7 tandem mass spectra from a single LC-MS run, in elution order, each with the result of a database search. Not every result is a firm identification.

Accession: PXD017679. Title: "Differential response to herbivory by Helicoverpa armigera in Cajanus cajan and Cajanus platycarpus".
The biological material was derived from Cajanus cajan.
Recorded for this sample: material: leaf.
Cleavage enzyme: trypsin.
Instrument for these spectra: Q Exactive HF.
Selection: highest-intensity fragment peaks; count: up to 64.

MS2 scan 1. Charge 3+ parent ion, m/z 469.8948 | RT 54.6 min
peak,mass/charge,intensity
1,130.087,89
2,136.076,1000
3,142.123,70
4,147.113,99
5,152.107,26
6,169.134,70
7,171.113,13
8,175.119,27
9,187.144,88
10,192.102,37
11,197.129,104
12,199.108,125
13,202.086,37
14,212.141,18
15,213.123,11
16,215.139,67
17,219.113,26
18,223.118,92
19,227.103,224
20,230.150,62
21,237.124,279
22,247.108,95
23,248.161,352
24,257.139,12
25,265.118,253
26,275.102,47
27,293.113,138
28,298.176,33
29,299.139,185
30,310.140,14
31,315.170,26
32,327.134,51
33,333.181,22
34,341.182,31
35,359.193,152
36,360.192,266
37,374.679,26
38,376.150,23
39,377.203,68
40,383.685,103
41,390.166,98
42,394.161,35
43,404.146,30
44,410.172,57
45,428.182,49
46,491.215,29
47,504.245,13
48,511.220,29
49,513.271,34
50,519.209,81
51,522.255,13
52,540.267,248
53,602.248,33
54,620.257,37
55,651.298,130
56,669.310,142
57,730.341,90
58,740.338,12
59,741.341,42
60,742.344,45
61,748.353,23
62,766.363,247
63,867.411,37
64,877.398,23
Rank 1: not identified

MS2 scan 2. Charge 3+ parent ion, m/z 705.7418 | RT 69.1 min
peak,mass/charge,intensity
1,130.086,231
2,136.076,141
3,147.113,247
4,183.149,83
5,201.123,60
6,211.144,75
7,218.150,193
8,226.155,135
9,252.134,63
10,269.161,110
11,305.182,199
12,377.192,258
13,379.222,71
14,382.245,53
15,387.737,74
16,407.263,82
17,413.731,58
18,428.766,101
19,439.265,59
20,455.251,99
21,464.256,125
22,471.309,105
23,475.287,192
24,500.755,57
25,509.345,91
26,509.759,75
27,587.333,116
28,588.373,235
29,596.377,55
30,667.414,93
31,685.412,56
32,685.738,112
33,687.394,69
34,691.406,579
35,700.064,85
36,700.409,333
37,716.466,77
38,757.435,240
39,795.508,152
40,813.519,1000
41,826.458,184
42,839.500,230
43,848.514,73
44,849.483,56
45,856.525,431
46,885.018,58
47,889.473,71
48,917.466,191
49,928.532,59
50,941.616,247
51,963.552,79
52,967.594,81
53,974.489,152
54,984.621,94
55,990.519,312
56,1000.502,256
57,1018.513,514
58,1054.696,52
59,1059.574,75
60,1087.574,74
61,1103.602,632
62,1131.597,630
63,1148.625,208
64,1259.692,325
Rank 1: YGRPLLGC(+57.02)TIK(+43.01)PKLGLSAK (50%); alternatively YGRPLLGC(+57.02)TIKPK(+43.01)LGLSAK (35%); alternatively something else (15%)
These differ only in where the modification sits.
Peak labels for the first candidate:
m/z 147.113: y1+
m/z 218.150: y2+
m/z 305.182: y3+
m/z 475.287: y5+
m/z 588.373: y6+
m/z 716.466: y7+
m/z 813.519: y8+
m/z 407.263: y8++
m/z 984.621: y9+
m/z 377.192: b3+
m/z 587.333: b5+
m/z 700.409: b6+
m/z 757.435: b7+
m/z 379.222: b7++
m/z 917.466: b8+
m/z 1018.513: b9+
m/z 509.759: b9++
m/z 1131.597: b10+
m/z 849.483: b15++
m/z 130.086: y1-NH3+
m/z 201.123: y2-NH3+
m/z 795.508: y8-H2O+
m/z 967.594: y9-NH3+
m/z 1000.502: b9-H2O+
m/z 500.755: b9-H2O++
m/z 889.473: a8+
m/z 990.519: a9+
m/z 1103.602: a10+
m/z 700.064: prec-NH3+++
m/z 183.149: internal PL-CO
m/z 211.144: internal PL
m/z 226.155: internal PK
m/z 269.161: internal K(+43.01)P
m/z 382.245: internal IK(+43.01)P
m/z 509.345: internal PKLGL
m/z 596.377: internal PKLGLS
m/z 136.076: immonium Y

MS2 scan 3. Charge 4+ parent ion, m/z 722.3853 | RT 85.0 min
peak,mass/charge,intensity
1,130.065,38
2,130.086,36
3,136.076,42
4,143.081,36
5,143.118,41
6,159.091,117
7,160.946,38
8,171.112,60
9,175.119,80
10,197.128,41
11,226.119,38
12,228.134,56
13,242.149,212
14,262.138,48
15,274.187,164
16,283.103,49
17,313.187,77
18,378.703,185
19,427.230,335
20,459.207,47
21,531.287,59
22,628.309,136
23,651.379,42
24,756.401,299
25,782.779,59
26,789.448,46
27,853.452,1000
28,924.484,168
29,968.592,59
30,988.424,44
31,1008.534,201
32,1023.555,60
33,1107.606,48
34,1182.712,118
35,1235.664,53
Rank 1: AAVAWEPNKPLTIEDVQVAPPQAGEVR via the M+1 peak (90%)
Elemental formula: C129H205N35O40 | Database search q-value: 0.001 | Order taken from the database: W5-E6, P7-Q17, P21-Q22, A23-E25
Peak labels:
m/z 175.119: y1+
m/z 274.187: y2+
m/z 531.287: y5+
m/z 756.401: y7+
m/z 378.703: y7++
m/z 853.452: y8+
m/z 427.230: y8++
m/z 924.484: y9+
m/z 1023.555: y10+
m/z 143.081: b2+
m/z 242.149: b3+
m/z 313.187: b4+
m/z 628.309: b6+
m/z 143.118: internal AV-CO
m/z 171.112: internal AV
m/z 226.119: internal PQ
m/z 228.134: internal VQ
m/z 459.207: internal TIED
m/z 651.379: internal PNKPLT
m/z 159.091: immonium W

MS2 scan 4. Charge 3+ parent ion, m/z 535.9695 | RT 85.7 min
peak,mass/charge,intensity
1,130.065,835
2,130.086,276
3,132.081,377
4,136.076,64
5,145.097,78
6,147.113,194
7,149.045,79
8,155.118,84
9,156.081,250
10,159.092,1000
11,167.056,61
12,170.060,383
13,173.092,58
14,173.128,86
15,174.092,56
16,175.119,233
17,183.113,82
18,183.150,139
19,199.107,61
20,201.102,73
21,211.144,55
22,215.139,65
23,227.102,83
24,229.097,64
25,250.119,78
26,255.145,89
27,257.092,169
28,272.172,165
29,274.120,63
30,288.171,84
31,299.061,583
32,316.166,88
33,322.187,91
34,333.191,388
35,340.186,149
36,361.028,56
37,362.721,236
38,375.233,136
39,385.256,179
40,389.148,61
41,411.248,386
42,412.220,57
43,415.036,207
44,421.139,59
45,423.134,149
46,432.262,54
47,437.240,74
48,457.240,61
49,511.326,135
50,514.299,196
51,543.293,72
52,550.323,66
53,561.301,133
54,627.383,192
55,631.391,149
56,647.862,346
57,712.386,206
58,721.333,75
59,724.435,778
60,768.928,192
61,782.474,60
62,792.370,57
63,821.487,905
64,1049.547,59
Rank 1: TAGNLSQLPPLE(+14.02)VPR (45%); alternatively something else (55%)
Peak labels:
m/z 175.119: y1+
m/z 272.172: y2+
m/z 514.299: y4+
m/z 627.383: y5+
m/z 724.435: y6+
m/z 362.721: y6++
m/z 821.487: y7+
m/z 411.248: y7++
m/z 173.092: b2+
m/z 457.240: b5+
m/z 255.145: y2-NH3+
m/z 145.097: a2+
m/z 340.186: internal E(+14.02)VP
m/z 550.323: internal PPLE(+14.02)V

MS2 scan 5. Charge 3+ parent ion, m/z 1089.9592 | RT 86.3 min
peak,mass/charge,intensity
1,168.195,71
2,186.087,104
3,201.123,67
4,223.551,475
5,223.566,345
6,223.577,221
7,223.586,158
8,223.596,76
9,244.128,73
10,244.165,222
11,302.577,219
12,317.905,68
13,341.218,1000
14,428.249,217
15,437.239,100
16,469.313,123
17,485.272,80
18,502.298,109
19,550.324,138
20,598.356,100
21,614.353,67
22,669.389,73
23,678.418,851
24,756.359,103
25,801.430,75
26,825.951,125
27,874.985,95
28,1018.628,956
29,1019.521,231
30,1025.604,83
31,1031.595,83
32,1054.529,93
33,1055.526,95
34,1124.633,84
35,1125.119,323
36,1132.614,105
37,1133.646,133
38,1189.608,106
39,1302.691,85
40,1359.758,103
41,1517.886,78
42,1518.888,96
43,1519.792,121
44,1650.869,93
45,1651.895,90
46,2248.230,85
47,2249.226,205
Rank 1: ALKDGIAVEKPIYNHVTGLLDPPELIKPPK via the M+2 peak (90%)
Elemental formula: C152H249N37O42 | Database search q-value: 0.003 | Order taken from the database: A1-D4, V8-K10, P11-V16, T17-L20, P22-I26, P29-K30
Peak labels:
m/z 244.165: y2+
m/z 341.218: y3+
m/z 469.313: y4+
m/z 1018.628: y9+
m/z 1133.646: y10+
m/z 1517.886: y14+
m/z 428.249: b4+
m/z 485.272: b5+
m/z 598.356: b6+
m/z 669.389: b7+
m/z 1025.604: b10+
m/z 874.985: b16++
m/z 2248.230: b21+
m/z 1124.633: b21++
m/z 437.239: internal PPEL
m/z 502.298: internal KPIY
m/z 550.324: internal PPELI
m/z 678.418: internal PPELIK
m/z 1518.888: y14+ iso1
m/z 2249.226: b21+ iso1

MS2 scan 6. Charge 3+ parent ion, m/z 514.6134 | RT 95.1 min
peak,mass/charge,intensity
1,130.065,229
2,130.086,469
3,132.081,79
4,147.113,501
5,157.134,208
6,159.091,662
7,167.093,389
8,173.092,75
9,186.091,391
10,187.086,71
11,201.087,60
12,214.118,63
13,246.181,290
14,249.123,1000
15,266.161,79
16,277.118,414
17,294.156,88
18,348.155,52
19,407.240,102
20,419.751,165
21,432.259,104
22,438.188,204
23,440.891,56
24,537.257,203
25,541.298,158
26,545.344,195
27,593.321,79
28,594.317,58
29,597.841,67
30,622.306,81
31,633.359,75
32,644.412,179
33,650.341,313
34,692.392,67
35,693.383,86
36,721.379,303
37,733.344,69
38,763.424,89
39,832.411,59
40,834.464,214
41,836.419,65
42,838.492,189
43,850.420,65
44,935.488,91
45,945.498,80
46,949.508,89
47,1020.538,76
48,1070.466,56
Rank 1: FEALGWH(+57.02)VIWVK (90%)
Elemental formula: C77H108N18O16 | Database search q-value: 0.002 | Order taken from the database: F1-E2, G5-W6
Peak labels:
m/z 147.113: y1+
m/z 246.181: y2+
m/z 432.259: y3+
m/z 545.344: y4+
m/z 644.412: y5+
m/z 838.492: y6+
m/z 419.751: y6++
m/z 541.298: y8++
m/z 597.841: y9++
m/z 633.359: y10++
m/z 277.118: b2+
m/z 348.155: b3+
m/z 130.086: y1-NH3+
m/z 249.123: a2+
m/z 173.092: internal EA-CO
m/z 201.087: internal EA
m/z 266.161: internal H(+57.02)V-CO
m/z 294.156: internal H(+57.02)V
m/z 407.240: internal H(+57.02)VI
m/z 438.188: internal GWH(+57.02)
m/z 537.257: internal GWH(+57.02)V
m/z 593.321: internal WH(+57.02)VI
m/z 159.091: immonium W

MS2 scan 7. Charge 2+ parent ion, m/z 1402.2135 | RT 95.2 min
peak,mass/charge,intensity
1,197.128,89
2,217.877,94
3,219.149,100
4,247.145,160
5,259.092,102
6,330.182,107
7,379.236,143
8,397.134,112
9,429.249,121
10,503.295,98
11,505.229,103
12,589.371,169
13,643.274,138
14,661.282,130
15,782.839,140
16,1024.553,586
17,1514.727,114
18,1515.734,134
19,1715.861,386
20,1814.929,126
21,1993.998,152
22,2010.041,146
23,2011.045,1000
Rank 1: FVEESSIPVVTVFNNDPSNHPFVVK via the M+2 peak (85%); alternatively something else (15%)
Elemental formula: C129H193N31O39 | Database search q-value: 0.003 | Order taken from the database: F1-V2, S5-I7, P8-V12, F13-D16, P17-H20, P21-K25
Peak labels:
m/z 589.371: y5+
m/z 1024.553: y9+
m/z 1514.727: y13+
m/z 2010.041: y18+
m/z 247.145: b2+
m/z 505.229: b4+
m/z 661.282: b6-H2O+
m/z 219.149: a2+
m/z 1515.734: y13+ iso1
m/z 2011.045: y18+ iso1